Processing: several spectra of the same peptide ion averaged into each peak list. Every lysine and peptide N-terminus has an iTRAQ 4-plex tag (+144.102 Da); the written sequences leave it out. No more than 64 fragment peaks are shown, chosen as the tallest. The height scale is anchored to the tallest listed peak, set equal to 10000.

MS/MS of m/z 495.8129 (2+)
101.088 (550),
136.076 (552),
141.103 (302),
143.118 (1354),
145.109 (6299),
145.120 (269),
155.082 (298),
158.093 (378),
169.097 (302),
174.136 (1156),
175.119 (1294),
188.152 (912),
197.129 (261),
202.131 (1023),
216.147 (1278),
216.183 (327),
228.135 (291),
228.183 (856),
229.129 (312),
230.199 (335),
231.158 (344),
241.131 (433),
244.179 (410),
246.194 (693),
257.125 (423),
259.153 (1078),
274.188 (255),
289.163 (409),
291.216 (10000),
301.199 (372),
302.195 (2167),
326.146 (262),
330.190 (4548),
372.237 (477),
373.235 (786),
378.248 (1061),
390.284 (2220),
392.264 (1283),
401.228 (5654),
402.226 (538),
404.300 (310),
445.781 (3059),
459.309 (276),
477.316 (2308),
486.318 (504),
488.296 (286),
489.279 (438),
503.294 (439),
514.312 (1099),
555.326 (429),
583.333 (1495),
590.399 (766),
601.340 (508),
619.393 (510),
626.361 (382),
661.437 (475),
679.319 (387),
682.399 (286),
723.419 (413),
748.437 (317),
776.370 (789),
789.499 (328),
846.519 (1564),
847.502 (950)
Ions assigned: 291.216 y1 +K, 390.284 y2 +V, 477.316 y3 +S, 590.399 y4 +L, 661.437 y5 +A, 789.499 y7 +GA, 202.131 b1 +G, 259.153 b2 +G, 330.190 b3 +A, 401.228 b4 +A, 514.312 b5 +L, 601.340 b6 +S, 274.188 y1-NH3, 459.309 y3-H2O, 583.333 b6-H2O, 682.399 b7-H2O, 174.136 a1, 231.158 a2, 302.195 a3, 373.235 a4, 486.318 a5, 145.109 tag ion, 402.226 b4 isotope
Putative peptide: GGAALSVK
Est. probability: 99%
Formula: C38[13C]6H79N11[15N]2O12; Theoretical neutral mass: 989.6113 Da; Intensity explained: 63%; Cleavages seen: 7 of 7; From protein: Signal recognition particle subunit SRP54, chloroplastic (FFC, P37107); Protein's organism: Arabidopsis thaliana

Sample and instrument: Organism: Arabidopsis thaliana. The data were collected using HCD fragmentation.